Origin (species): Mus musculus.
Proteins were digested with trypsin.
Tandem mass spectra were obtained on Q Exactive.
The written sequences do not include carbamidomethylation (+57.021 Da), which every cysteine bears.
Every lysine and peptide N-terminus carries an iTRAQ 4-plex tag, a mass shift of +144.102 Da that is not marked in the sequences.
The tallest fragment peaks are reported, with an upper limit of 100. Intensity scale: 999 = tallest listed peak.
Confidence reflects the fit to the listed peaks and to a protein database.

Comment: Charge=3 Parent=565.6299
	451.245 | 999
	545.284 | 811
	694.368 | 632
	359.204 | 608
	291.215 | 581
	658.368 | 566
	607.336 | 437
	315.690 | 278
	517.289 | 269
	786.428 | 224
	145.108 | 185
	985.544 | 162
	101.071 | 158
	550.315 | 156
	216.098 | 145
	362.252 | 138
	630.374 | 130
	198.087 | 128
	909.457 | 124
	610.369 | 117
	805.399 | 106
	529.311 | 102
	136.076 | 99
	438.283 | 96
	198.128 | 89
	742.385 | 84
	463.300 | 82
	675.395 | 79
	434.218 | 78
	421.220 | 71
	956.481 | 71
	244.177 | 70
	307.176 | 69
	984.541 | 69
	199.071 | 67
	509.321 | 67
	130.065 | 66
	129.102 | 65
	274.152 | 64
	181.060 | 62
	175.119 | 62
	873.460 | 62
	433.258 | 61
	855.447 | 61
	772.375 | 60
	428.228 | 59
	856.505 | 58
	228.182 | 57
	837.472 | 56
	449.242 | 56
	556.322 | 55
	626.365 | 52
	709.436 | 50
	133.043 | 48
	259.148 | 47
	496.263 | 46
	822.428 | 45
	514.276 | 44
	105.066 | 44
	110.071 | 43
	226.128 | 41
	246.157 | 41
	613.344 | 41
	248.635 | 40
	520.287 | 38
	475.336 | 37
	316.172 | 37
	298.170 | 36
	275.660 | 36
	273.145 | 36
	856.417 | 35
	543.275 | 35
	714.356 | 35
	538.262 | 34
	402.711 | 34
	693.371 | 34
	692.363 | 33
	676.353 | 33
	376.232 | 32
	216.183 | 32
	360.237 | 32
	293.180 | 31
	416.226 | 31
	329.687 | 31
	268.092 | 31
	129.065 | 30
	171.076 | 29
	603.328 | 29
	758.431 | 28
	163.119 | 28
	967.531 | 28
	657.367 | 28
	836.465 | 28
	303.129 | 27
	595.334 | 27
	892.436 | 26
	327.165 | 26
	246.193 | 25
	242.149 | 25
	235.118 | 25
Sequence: VDWLQSQSGVCK
Assignment confidence: firm, 99%
Other contenders: n/a
Modified residues: only the fixed ones | Share of listed intensity explained: 65% | Backbone bonds with an ion: 11 of 11 | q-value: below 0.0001 | Source protein: A-kinase anchor protein 3 (Akap3, O88987) | Protein positions: 5-16 | Organism: Mus musculus | Observed mass: 1693.868 Da | Residues whose order the peaks leave open: none
Peak annotations:
y2	451.25
b3	545.28
y5	694.37
b2	359.20
y1	291.22
b4	658.37
y4	607.34
a3	517.29
b5	786.43
intact tag	145.11
imm. Q	101.07
y3	550.32
internal QS	216.10
a4	630.37
internal QS-18	198.09
y7	909.46
y6-17	805.40
y2-17	434.22
b1	244.18
b6	873.46
b6-18	855.45
internal WLQ	428.23
imm. C(cam)	133.04
y6	822.43
y2(2+)	226.13
y3(2+)	275.66
y6-18(2+)	402.71
y5-18	676.35
a1	216.18
a5	758.43
internal SQS	303.13
y7-17	892.44
internal LQ	242.15